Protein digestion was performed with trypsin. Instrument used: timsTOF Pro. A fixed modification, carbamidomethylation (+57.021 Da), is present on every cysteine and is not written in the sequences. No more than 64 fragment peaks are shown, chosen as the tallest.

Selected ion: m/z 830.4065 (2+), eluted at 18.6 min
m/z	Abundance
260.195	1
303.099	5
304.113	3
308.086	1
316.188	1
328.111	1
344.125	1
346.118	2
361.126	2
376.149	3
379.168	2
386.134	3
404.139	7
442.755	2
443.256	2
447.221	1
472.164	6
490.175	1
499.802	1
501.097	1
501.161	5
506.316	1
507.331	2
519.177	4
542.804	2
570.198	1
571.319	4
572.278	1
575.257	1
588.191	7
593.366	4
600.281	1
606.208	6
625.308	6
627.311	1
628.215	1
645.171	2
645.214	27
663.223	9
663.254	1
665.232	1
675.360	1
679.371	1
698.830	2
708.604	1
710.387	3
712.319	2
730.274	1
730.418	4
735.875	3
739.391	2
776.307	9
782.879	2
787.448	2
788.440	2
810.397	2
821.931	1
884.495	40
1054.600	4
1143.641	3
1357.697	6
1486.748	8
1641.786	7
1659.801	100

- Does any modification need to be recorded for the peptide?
  Yes. Modification(s): acetylation on the N-terminus.

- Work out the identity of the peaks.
  260.195 y2
593.366 y5
730.418 y6
787.448 y7
884.495 y8
442.755 y8 2+
1054.600 y10
571.319 y11 2+
1357.697 y13
679.371 y13 2+
1486.748 y14
303.099 b2
519.177 b4
606.208 b5
663.223 b6
776.307 b7
386.134 b3-H2O
501.161 b4-H2O
588.191 b5-H2O
645.214 b6-H2O
376.149 a3
1659.801 prec
304.113 int. TDS
379.168 int. PGHS
625.308 int. PGHSFV

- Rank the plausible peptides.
  (ac)-METDSGIPGHSFVLK
Match confidence: 99%

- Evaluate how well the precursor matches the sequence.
  m/z calculated: 830.4060. Resulting error: +0.6 ppm.

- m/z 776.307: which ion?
  The identity of the m/z 776.307 peak is b7: the first 7 residues (METDSGI), charge 1+.